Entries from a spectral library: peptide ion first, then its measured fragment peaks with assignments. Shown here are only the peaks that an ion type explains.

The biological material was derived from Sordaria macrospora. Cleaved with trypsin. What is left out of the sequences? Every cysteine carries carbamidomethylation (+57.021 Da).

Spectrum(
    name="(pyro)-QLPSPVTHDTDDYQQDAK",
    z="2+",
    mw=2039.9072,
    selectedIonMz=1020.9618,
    ms2=[(157.097,17,"PS-CO internal"),(185.092,22,"PS internal"),(197.129,12,"a2"),(200.140,12,"y2-H2O"),(218.149,90,"y2"),(239.114,13,"TH internal"),(298.176,22,"LPS internal"),(315.129,8,"QDA internal"),(322.176,8,"b3"),(333.176,36,"y3"),(381.213,28,"a4"),(391.198,14,"b4-H2O"),(409.206,28,"b4"),(443.224,15,"y4-H2O"),(461.235,38,"y4"),(482.263,10,"PSPVT internal"),(488.252,15,"b5-H2O"),(572.268,16,"y5-NH3"),(577.333,28,"a6"),(589.297,19,"y5"),(605.327,12,"b6"),(706.375,10,"b7"),(752.358,75,"y6"),(816.863,21,"y14++"),(825.425,17,"b8-H2O"),(843.437,10,"b8"),(867.386,41,"y7"),(900.397,12,"y16-NH3++"),(958.465,25,"b9"),(982.410,10,"y8"),(1083.456,40,"y9"),(1174.544,22,"b11"),(1198.482,75,"y10"),(1289.560,66,"b12"),(1318.526,8,"y11-NH3"),(1335.536,34,"y11"),(1419.579,8,"y12-NH3"),(1436.589,100,"y12"),(1452.628,27,"b13"),(1453.631,29,"b13 13C"),(1580.685,18,"b14"),(1615.703,21,"y14-NH3"),(1894.809,21,"b17")]
)
Conf.: 99%

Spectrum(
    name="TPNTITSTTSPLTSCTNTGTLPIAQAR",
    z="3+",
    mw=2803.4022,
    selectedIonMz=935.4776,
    ms2=[(211.144,5,"PL internal"),(212.103,3,"PN internal"),(216.098,4,"NT internal"),(246.156,7,"y2"),(294.181,4,"PLT-H2O internal"),(295.139,4,"b3-H2O"),(312.191,7,"PLT internal"),(313.149,4,"b3"),(328.197,4,"y6++"),(374.215,6,"y3"),(396.188,5,"b4-H2O"),(414.198,8,"b4"),(445.251,19,"y4"),(499.286,3,"a5"),(509.276,6,"b5-H2O"),(527.284,13,"b5"),(610.313,4,"b6-H2O"),(628.335,6,"b6"),(638.358,3,"y6-NH3"),(655.390,100,"y6"),(697.354,6,"b7-H2O"),(768.472,24,"y7"),(798.390,4,"b8-H2O"),(869.522,12,"y8"),(892.451,2,"y17-NH3++"),(899.436,6,"b9-H2O"),(926.543,59,"y9"),(986.477,23,"b10-H2O"),(1004.494,9,"b10"),(1027.592,24,"y10"),(1101.523,5,"b11"),(1123.604,4,"y11-H2O"),(1141.626,24,"y11"),(1224.664,2,"y12-H2O"),(1225.647,5,"y12-NH3"),(1242.682,18,"y12"),(1297.667,3,"b13-H2O"),(1384.678,6,"b14-H2O"),(1402.692,11,"b14"),(1472.710,6,"y14-NH3"),(1489.741,7,"y14"),(1573.759,2,"y15-NH3"),(1800.915,3,"y17"),(1869.942,14,"y18-H2O")]
)
Conf.: 99%

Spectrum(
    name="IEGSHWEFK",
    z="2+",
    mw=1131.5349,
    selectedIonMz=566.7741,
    ms2=[(84.045,3,"immonium E-H2O"),(84.081,10,"immonium K-NH3"),(86.097,100,"immonium L/I"),(102.055,4,"immonium E"),(110.072,6,"immonium H"),(120.081,6,"immonium F"),(129.102,16,"y1-H2O"),(130.087,9,"y1-NH3"),(147.113,16,"y1"),(187.072,3,"EG internal"),(215.139,43,"a2"),(225.099,1,"SH internal"),(243.133,21,"b2"),(264.110,2,"GSH-H2O internal"),(276.171,3,"y2-H2O"),(282.119,7,"GSH internal"),(294.181,22,"y2"),(300.157,3,"b3"),(316.130,3,"WE internal"),(324.146,3,"HW internal"),(373.685,3,"y5++"),(405.214,4,"y3-H2O"),(423.227,4,"y3"),(445.712,8,"y7++"),(468.198,6,"GSHW internal"),(496.255,3,"a5"),(501.228,14,"y8-H2O++"),(510.233,6,"y8++"),(524.247,4,"b5"),(609.304,15,"y4"),(710.326,4,"b6"),(746.365,12,"y5"),(811.377,3,"a7"),(821.359,1,"b7-H2O"),(833.392,9,"y6"),(839.366,8,"b7"),(872.404,5,"y7-H2O"),(890.416,39,"y7"),(1001.442,8,"y8-H2O"),(1019.462,24,"y8")]
)
Conf.: 99%

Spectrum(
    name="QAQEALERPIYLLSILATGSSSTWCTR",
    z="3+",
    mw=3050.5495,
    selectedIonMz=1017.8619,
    ms2=[(276.167,6,"y2"),(311.135,6,"b3-NH3"),(436.197,21,"y3"),(511.216,6,"b5-NH3"),(622.273,19,"y4"),(723.326,18,"y5"),(810.354,26,"y6"),(897.382,38,"y7"),(909.447,7,"b8-NH3"),(926.463,17,"b8"),(984.419,39,"y8"),(1041.443,100,"y9"),(1119.568,12,"b10-NH3"),(1136.608,6,"b10"),(1142.489,90,"y10"),(1195.506,16,"y11-H2O"),(1213.521,89,"y11"),(1282.631,8,"b11-NH3"),(1299.664,21,"b11"),(1308.579,7,"y12-H2O"),(1309.593,8,"y12-NH3"),(1326.614,44,"y12"),(1395.723,22,"b12-NH3"),(1412.756,35,"b12"),(1594.857,66,"b14-H2O"),(1595.826,6,"b14-NH3")]
)
Conf.: 99%